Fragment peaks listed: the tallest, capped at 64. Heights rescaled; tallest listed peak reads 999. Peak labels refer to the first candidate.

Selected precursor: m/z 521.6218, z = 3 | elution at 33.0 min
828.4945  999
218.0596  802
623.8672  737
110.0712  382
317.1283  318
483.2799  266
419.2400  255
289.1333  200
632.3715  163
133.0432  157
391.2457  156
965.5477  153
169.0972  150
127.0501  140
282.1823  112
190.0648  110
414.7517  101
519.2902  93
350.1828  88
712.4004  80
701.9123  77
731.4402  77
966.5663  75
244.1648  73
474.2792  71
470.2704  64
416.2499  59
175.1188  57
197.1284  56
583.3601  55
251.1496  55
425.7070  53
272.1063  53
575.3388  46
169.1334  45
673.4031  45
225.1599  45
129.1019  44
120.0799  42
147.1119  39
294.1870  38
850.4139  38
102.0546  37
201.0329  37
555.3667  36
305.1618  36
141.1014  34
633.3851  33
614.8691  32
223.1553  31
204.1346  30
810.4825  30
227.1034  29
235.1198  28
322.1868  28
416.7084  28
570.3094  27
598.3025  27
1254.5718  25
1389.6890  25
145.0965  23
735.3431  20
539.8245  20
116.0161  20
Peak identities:
- y1, 175.12
- y5, 519.29
- y6, 632.37
- y7, 731.44
- y8, 828.49
- y8 2+, 414.75
- y9, 965.55
- y9 2+, 483.28
- y10 2+, 539.82
- y11 2+, 575.34
- y12 2+, 623.87
- y12 3+, 416.25
- y13 2+, 673.40
- y14 2+, 701.91
- b2, 218.06
- b3, 317.13
- b6, 598.30
- b8 2+, 416.71
- y8-H2O, 810.48
- y9-H2O 2+, 474.28
- y12-H2O 2+, 614.87
- a1, 133.04
- a2, 190.06
- a3, 289.13
- a6, 570.31
- int. PA-CO, 141.10
- int. PA, 169.10
- int. VP-CO, 169.13
- int. VP, 197.13
- int. IH-CO, 223.16
- int. HP, 235.12
- int. IH, 251.15
- int. PAI, 282.18
- int. AIH, 322.19
- int. PAIH, 419.24
- imm(H), 110.07
Best hit: C[Carbamidomethyl]GVPAIHPVLSGLSR (confidence 99%)
Modifications: carbamidomethylation on C1
Elemental formula: C68H115N21O19S
Monoisotopic mass: 1561.8399 Da
Intensity explained: 80%
Order taken from the database: S11-S14

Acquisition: The sample was prepared from Homo sapiens. Fragmentation type: HCD.